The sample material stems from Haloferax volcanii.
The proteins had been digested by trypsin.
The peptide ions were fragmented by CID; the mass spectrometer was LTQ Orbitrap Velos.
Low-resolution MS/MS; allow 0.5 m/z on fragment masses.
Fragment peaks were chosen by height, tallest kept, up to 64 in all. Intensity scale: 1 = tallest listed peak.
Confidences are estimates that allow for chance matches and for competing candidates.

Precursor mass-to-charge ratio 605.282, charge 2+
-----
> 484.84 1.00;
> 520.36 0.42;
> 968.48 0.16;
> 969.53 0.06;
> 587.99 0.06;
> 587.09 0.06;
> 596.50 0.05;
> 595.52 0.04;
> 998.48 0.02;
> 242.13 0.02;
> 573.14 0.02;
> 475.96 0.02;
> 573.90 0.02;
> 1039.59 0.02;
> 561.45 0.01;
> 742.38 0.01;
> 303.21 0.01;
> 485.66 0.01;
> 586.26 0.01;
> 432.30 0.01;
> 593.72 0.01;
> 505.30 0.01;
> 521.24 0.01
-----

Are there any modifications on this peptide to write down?
Yes. On the peptide: oxidation on M6.

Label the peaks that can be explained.
y2 +QR at 303.21, y3 +E at 432.30, y4 +Y at 595.52, y7 +PEM[Oxidation] at 968.48, y7++ at 484.84, y8++ +A at 520.36, b3 +GLA at 242.13, prec-H2O++ at 596.50, y7 iso1 at 969.53

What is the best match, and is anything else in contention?
#1 GLAPEM[Oxidation]YEQR [almost certain]

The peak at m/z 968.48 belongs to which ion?
The peak at m/z 968.48 comes from y7, that is, the last 7 residues (PEMYEQR), charge 1+.

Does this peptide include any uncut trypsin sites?
No, none.

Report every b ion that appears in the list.
b3.